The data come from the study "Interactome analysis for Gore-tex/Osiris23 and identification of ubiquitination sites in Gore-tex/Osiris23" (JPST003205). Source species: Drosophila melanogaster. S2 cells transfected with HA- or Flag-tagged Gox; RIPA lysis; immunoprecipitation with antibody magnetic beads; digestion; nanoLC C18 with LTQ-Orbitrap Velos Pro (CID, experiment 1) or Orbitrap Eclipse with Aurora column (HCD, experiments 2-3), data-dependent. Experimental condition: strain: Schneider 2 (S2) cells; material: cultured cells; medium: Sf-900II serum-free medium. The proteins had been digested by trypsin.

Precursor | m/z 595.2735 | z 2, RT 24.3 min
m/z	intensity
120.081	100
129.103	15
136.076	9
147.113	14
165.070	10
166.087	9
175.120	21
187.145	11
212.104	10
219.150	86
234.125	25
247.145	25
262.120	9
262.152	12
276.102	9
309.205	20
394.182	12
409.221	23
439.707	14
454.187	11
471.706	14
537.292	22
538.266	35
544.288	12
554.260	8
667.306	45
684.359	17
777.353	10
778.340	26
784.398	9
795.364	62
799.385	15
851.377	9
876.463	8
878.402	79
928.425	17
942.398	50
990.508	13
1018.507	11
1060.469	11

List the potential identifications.
1. NFEDFPQHR (99%)

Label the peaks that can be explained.
- 120.08: immonium F
- 234.13: a2
- 537.29: y4
- 175.12: y1
- 928.43: y7
- 684.36: y5
- 799.39: y6
- 262.12: b2